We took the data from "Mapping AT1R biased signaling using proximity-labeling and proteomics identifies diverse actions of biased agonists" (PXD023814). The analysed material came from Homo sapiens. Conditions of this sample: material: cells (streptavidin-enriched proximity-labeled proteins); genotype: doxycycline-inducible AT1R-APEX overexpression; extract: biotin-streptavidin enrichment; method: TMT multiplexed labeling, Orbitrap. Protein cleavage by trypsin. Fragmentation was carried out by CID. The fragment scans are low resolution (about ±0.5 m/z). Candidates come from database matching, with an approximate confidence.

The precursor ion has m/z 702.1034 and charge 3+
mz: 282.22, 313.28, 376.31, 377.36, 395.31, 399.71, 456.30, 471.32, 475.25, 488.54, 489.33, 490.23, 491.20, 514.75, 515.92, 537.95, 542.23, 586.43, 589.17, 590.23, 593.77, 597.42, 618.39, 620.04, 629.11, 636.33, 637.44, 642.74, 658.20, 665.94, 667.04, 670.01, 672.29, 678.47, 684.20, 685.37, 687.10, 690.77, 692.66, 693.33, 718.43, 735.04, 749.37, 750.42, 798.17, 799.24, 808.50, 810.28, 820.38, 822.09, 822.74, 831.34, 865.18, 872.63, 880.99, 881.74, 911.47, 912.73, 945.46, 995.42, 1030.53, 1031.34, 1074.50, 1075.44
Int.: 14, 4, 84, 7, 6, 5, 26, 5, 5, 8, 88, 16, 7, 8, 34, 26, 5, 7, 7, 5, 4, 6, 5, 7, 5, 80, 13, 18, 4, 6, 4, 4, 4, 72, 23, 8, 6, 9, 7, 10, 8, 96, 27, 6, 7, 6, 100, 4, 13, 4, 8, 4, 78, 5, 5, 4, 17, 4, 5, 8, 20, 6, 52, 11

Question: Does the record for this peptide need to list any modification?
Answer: Yes. To report: a TMT 6/10/11-plex tag on the N-terminus and a TMT 6/10/11-plex tag on K14.

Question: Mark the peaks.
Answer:
| m/z | ion |
|---|---|
| 376.31 | y1+ +K[+229.1629] |
| 489.33 | y2+ +I |
| 636.33 | y3+ +F |
| 749.37 | y4+ +I |
| 820.38 | y5+ +A |
| 1030.53 | y7+ +PI |
| 515.92 | y7++ |
| 597.42 | y8++ +Y |
| 911.47 | b6+ |
| 456.30 | b6++ |
| 1074.50 | b7+ +Y |
| 537.95 | b7++ |
| 586.43 | b8++ +P |
| 642.74 | b9++ +I |
| 678.47 | b10++ +A |
| 735.04 | b11++ +I |
| 808.50 | b12++ +F |
| 865.18 | b13++ +I |
| 618.39 | y3-H2O+ |
| 377.36 | y1+ isotope |
| 490.23 | y2+ isotope |
| 637.44 | y3+ isotope |
| 750.42 | y4+ isotope |
| 1031.34 | y7+ isotope |
| 1075.44 | b7+ isotope |

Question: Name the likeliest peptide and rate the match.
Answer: [+229.1629]-LQQAQLYPIAIFIK[+229.1629]
Match probability: 0.99